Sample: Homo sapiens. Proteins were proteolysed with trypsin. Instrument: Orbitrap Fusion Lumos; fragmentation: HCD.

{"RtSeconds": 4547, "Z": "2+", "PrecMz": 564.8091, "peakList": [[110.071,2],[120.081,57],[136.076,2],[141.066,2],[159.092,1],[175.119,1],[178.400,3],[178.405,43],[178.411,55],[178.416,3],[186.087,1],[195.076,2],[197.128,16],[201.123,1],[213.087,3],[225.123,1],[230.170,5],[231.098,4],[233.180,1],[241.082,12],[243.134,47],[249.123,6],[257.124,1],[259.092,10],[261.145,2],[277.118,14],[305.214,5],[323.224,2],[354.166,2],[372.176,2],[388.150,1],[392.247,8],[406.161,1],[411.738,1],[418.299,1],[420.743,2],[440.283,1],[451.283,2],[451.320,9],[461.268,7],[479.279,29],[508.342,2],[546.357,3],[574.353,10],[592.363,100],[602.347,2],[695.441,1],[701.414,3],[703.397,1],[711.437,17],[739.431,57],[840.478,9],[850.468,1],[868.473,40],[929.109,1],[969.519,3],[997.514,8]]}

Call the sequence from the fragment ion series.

For the precursor at m/z 564.8091 in charge state 2+, the neutral mass is 1127.604 Da.

b ions read from the N-terminal end; the starting point is a proton (1.007):
b1 392.247: +391.240 = S with the terminal +304.21
b2 479.279: +87.032 = S
b3 592.363: +113.084 = L/I
b4 739.431: +147.068 = F
b5 868.473: +129.042 = E
b6 997.514: +129.041 = E
The last b ion falls 113.09 short of MH+ minus water, which corresponds to L/I

It matches [TMTpro]-SSLFEEL, which is 1127.603 Da by calculation. The steps do not tell L from I, so the letters chosen there are not shown by the ladders.

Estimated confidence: 95%
Ions assigned:
imm F	120.081
internal SL	201.123
internal EE-28	231.098
internal EE-18	241.082
y2-18	243.134
internal FE-28	249.123
internal EE	259.092
y2	261.145
internal FE	277.118
cleaved tag	305.214
y3-18	372.176
internal FEE-18	388.150
b1	392.247
internal FEE	406.161
a2	451.283
b2-18	461.268
b2	479.279
b3-18	574.353
b3	592.363
a4	711.437
b4	739.431
a5	840.478
b5-18	850.468
b5	868.473
a6	969.519
b6	997.514